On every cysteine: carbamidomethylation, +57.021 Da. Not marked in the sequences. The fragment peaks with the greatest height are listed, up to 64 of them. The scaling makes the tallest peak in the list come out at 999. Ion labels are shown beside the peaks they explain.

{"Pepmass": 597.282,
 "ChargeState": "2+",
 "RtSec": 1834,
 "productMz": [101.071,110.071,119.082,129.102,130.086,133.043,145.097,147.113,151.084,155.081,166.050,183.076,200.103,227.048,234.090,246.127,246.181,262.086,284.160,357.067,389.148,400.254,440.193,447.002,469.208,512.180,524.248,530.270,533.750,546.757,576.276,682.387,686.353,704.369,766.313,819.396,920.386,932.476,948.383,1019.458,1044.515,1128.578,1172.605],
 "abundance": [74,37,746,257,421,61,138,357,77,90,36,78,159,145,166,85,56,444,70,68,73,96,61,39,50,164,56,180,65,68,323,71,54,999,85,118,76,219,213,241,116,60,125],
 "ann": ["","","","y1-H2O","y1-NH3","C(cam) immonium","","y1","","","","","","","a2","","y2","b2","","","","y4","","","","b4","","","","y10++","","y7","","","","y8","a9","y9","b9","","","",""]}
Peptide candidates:
  TCLDPNAPGVK plus a sodium ion in place of a proton (+21.982 Da), site not determined	very likely, 90%
Protein: Chemokine subfamily B Cys-X-Cys (Ppbp, Q9EQI5); Neutral mass: 1192.549 Da

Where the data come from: Organism(s): Mus musculus. Conditions of this sample: strain: CD1; material: plasma; extract: heparin-bound fraction; health: normal pancreas. Protein cleavage by trypsin. Instrument: Q Exactive.